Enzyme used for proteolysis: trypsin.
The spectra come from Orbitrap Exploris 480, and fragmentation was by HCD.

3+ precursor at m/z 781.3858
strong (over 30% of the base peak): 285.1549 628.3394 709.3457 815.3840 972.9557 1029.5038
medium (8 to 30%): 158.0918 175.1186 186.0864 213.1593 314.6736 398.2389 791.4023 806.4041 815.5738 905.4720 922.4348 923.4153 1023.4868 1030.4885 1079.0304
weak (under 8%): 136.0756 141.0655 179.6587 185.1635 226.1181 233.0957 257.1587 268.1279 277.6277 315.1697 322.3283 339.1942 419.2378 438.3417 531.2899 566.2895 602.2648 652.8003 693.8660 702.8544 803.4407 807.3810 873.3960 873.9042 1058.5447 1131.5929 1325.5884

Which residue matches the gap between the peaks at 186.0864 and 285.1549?
The gap comes to 99.0685. The residue that fits is valine (V), residue mass 99.0684.

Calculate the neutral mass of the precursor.
2341.136 Da = 3 × (m/z − 1.00728).

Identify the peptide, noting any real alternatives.
1. NAVIVTDPDLPC(+57.02)EDVREPFR | 99%

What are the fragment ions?
175.1186  y1
419.2378  y3
803.4407  y6
652.8003  y10(2+)
709.3457  y11(2+)
815.3840  y13(2+)
923.4153  y15(2+)
972.9557  y16(2+)
1029.5038  y17(2+)
1079.0304  y18(2+)
186.0864  b2
285.1549  b3
398.2389  b4
1030.4885  y8-17
268.1279  b3-17
158.0918  a2
257.1587  a3
185.1635  VI-28 internal
213.1593  VI internal